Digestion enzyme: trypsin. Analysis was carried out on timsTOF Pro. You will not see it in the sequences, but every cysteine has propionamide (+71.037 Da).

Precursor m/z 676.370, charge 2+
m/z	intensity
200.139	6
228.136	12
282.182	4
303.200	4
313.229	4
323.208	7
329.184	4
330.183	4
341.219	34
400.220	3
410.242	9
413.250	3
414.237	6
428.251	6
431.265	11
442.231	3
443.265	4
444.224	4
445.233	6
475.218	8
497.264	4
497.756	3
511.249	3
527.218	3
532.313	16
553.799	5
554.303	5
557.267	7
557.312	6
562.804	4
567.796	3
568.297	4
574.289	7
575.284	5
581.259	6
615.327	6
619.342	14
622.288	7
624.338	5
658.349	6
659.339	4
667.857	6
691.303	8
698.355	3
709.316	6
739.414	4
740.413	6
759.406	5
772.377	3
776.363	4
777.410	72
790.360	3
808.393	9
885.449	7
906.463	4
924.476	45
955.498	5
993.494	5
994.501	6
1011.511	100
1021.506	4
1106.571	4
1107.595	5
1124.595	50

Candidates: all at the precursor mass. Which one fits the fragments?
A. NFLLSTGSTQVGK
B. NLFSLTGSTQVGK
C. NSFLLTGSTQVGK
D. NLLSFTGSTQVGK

D, sequence NLLSFTGSTQVGK.

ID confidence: confident, 99%
Annotation: 200.139: a(2), 228.136: b(2), 303.200: y(3), 313.229: a(3), 323.208: b(3)-H2O, 329.184: int. TQV, 341.219: b(3), 410.242: b(4)-H2O, 413.250: y(4)-H2O, 414.237: y(4)-NH3, 428.251: b(4), 431.265: y(4), 532.313: y(5), 553.799: y(11)-H2O 2+, 554.303: y(11)-H2O 2+ isotope, 557.312: b(5)-H2O, 562.804: y(11) 2+, 619.342: y(6), 658.349: b(6)-H2O, 659.339: b(6)-NH3, 667.857: precursor-NH3 2+, 759.406: y(8)-H2O, 777.410: y(8), 906.463: y(9)-H2O, 924.476: y(9), 993.494: y(10)-H2O, 994.501: y(10)-NH3, 1011.511: y(10), 1106.571: y(11)-H2O, 1124.595: y(11)